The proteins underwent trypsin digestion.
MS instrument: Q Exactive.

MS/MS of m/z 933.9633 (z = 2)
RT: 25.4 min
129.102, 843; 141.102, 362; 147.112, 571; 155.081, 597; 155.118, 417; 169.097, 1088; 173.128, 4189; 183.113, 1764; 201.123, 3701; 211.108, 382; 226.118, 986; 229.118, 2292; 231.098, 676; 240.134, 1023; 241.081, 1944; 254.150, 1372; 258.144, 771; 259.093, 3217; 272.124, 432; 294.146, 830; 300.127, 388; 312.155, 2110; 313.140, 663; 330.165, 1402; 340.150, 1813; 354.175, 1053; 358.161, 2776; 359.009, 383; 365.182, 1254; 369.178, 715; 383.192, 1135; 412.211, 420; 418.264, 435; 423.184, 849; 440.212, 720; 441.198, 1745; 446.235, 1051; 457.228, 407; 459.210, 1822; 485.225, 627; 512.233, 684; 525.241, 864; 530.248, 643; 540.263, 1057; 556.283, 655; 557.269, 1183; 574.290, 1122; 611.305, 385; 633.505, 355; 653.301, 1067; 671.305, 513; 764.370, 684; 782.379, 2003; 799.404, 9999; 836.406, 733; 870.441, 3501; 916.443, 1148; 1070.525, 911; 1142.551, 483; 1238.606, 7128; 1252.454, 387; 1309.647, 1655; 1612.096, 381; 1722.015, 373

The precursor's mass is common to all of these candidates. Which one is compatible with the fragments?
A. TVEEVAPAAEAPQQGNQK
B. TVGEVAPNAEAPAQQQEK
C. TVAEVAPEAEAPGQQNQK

Choice A (TVEEVAPAAEAPQQGNQK). Tally of matched b and y ions: 11 for A, 3 for B and 5 for C.

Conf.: secure
Assignments: 129.102 is y1-H2O; 141.102 is internal-AP-CO; 147.112 is y1; 169.097 is internal-AP; 173.128 is a2; 183.113 is b2-H2O; 201.123 is b2; 211.108 is internal-VE-H2O; 226.118 is internal-PQ; 229.118 is internal-VE; 231.098 is internal-EE-CO; 240.134 is internal-APA; 241.081 is internal-EE-H2O; 258.144 is y2-NH3; 259.093 is internal-EE; 272.124 is internal-AAE; 300.127 is internal-QGN; 312.155 is b3-H2O; 330.165 is b3; 340.150 is internal-VEE-H2O; 354.175 is internal-PQQ; 358.161 is internal-VEE; 369.178 is internal-PAAE; 440.212 is internal-PAAEA; 441.198 is b4-H2O; 446.235 is y4; 457.228 is internal-VEEV; 459.210 is b4; 525.241 is internal-PQQGN; 540.263 is b5-H2O; 557.269 is y5-NH3; 574.290 is y5; 611.305 is b6-H2O; 653.301 is internal-PQQGNQ; 782.379 is y7-NH3; 799.404 is y7; 870.441 is y8; 1070.525 is y10; 1238.606 is y12; 1309.647 is y13